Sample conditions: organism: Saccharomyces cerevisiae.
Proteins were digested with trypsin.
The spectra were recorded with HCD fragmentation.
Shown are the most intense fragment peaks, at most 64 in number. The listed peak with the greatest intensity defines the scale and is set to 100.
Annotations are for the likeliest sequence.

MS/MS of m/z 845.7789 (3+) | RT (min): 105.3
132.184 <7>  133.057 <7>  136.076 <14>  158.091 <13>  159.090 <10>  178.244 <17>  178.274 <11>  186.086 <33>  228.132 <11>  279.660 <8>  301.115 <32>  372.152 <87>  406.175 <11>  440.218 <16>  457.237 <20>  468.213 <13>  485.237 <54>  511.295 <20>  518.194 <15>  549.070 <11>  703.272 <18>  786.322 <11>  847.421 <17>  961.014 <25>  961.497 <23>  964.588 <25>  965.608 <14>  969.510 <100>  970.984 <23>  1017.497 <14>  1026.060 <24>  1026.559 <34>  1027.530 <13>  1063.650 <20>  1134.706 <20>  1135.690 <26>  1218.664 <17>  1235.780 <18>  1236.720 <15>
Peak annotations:
y4 511.30
y8 964.59
y9 +V 1063.65
y10 +A 1134.71
y18^2+ 969.51
y19^2+ +I 1026.06
b2 +NA 186.09
b3 +D 301.12
b4 +A 372.15
b5 +I 485.24
y18-NH3^2+ 961.01
b5-NH3 468.21
a2 158.09
PSMSD internal 518.19
y19^2+ isotope 1026.56
Suggested sequence: NADAIIPSMSDNATAVNLIINHIK (prob. 90%)
PTMs: none | Calculated mass: 2534.3163 Da | Share of listed intensity explained: 59% | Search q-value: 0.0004 | Observed mass: 2534.315 Da